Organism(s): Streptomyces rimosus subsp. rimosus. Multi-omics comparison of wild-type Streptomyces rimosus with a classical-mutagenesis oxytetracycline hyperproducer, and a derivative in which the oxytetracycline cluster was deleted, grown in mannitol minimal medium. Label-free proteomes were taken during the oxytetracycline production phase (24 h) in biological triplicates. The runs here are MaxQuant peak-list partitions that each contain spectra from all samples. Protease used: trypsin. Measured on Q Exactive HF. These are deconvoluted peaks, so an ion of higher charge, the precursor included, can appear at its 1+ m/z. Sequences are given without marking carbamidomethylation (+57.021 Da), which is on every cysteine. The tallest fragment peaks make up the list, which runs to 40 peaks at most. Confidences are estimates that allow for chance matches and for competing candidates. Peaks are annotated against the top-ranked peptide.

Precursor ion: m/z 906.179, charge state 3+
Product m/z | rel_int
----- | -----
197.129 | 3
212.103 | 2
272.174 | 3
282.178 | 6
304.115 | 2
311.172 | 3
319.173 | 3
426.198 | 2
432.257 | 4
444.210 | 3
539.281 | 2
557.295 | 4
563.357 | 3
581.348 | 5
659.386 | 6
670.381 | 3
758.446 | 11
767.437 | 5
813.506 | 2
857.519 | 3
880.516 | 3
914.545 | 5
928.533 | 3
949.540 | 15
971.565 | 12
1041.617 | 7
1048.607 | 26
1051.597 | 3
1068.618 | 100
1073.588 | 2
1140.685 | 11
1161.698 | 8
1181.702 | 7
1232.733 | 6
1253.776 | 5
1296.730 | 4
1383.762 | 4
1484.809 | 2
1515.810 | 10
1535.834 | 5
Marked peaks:
int. PGG: 212.103
int. TSD: 304.115
int. PGGV: 311.172
y3: 319.173
y4: 432.257
b6: 563.357
y6: 659.386
y8: 857.519
y9: 914.545
b10: 949.540
y10: 971.565
b11: 1048.607
y11-NH3: 1051.597
y11: 1068.618
b12: 1161.698
y12: 1181.702
b13: 1232.733
y13: 1296.730
y14: 1383.762
y15: 1484.809
b16: 1535.834
Top candidate: APLPALSLGEVLATSDLPGGVVNILSGR
Posterior probability: 99%
Modified residues: none
Elemental formula: C121H206N32O38
Monoisotopic mass: 2715.5171 Da
Explained intensity: 71%
Order not fixed by the main ion series: A1-L6, S7-E10, N23-I24, S26-R28